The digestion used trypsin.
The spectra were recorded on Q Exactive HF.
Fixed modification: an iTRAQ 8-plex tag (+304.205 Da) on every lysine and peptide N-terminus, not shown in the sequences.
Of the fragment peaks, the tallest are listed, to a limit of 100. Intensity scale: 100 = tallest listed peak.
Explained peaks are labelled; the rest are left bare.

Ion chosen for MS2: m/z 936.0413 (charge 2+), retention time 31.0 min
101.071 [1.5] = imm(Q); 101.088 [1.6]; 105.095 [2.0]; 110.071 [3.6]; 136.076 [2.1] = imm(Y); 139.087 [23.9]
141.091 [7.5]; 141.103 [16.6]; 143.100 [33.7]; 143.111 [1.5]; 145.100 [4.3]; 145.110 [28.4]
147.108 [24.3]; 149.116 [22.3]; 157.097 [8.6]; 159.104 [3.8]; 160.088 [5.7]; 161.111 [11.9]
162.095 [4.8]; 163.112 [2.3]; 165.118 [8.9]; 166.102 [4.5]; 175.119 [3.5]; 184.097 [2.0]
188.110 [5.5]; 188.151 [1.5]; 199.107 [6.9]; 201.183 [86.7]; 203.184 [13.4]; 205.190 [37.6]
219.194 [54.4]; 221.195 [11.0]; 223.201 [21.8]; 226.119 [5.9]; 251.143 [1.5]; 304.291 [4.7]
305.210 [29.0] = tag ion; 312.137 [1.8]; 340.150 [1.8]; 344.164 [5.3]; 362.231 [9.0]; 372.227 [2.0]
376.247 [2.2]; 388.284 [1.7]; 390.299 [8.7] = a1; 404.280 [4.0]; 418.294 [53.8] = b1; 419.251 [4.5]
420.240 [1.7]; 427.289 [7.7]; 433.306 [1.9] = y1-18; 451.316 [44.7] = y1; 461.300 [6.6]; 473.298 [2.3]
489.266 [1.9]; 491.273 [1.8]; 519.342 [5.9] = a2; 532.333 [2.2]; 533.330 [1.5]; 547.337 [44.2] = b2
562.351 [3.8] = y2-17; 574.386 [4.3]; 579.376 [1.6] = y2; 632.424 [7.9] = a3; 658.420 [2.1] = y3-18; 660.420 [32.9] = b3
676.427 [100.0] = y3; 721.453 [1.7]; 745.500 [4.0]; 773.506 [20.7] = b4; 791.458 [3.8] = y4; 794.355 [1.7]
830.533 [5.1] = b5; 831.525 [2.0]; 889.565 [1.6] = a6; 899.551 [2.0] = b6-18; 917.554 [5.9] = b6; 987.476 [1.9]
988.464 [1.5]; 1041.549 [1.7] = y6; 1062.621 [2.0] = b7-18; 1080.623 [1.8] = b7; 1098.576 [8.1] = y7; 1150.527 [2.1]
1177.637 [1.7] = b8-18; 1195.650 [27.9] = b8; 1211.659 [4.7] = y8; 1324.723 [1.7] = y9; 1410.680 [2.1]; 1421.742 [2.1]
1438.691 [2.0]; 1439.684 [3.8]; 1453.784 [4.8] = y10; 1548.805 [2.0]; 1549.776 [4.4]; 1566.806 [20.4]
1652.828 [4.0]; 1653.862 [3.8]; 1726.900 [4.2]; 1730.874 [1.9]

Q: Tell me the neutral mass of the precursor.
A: M = (m/z − 1.00728) × 2 = 1870.068 Da.

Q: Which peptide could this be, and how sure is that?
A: IELLGSYDPQK [almost certain]

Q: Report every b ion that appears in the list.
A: b1, b2, b3, b4, b5, b6, b7 and b8.

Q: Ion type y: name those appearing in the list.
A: y1, y2, y3, y4, y6, y7, y8, y9 and y10.

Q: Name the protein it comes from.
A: Low molecular weight phosphotyrosine protein phosphatase (A0A3Q1FYA6), residues 130 to 140 (other genes whose proteins hold it: 2).